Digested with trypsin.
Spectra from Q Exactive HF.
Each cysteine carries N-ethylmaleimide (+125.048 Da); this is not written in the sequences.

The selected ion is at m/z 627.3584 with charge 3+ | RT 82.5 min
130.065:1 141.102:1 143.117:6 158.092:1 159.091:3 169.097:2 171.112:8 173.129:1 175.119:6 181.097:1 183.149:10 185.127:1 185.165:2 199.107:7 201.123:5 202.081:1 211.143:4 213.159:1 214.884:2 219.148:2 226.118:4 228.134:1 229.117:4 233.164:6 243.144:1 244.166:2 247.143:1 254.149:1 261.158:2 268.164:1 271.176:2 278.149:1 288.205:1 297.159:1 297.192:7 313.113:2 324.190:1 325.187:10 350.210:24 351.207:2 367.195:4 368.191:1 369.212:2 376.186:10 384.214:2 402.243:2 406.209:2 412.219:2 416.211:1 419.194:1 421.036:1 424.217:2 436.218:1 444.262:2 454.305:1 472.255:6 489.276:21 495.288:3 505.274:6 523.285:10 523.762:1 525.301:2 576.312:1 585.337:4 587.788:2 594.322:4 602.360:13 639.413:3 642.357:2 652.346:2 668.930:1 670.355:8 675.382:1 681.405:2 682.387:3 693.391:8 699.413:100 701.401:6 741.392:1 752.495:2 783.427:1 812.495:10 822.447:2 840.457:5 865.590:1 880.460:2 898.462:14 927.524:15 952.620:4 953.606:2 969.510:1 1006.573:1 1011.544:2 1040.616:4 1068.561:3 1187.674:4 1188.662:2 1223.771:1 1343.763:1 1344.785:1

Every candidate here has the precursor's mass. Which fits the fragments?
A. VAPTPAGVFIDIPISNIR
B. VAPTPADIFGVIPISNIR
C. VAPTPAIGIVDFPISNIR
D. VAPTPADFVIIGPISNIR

A
Per candidate, the matched b and y ions number 19 for A, 14 for B, 11 for C and 13 for D.

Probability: 99%
Fragment annotation:
175.119,y1
288.205,y2
402.243,y3
489.276,y4
602.360,y5
699.413,y6
350.210,y6++
812.495,y7
927.524,y8
1040.616,y9
1187.674,y10
1343.763,y12
171.112,b2
268.164,b3
369.212,b4
594.322,b7
693.391,b8
840.457,b9
1068.561,b11
158.092,y1-NH3
271.176,y2-NH3
585.337,y5-NH3
681.405,y6-H2O
682.387,y6-NH3
576.312,b7-H2O
675.382,b8-H2O
822.447,b9-H2O
143.117,a2
141.102,AP-CO internal
169.097,AP internal
173.129,IS-CO internal
181.097,PT-H2O internal
183.149,IP-CO internal
199.107,PT internal
201.123,IS internal
202.081,SN internal
211.143,IP internal
219.148,VF-CO internal
226.118,PAG internal
228.134,NI internal
229.117,ID internal
233.164,FI-CO internal
247.143,VF internal
261.158,FI internal
325.187,PAGV internal
367.195,APTP internal
376.186,FID internal
412.219,PISN internal
424.217,PTPAG internal
472.255,PAGVF internal
523.285,PTPAGV internal
525.301,PISNI internal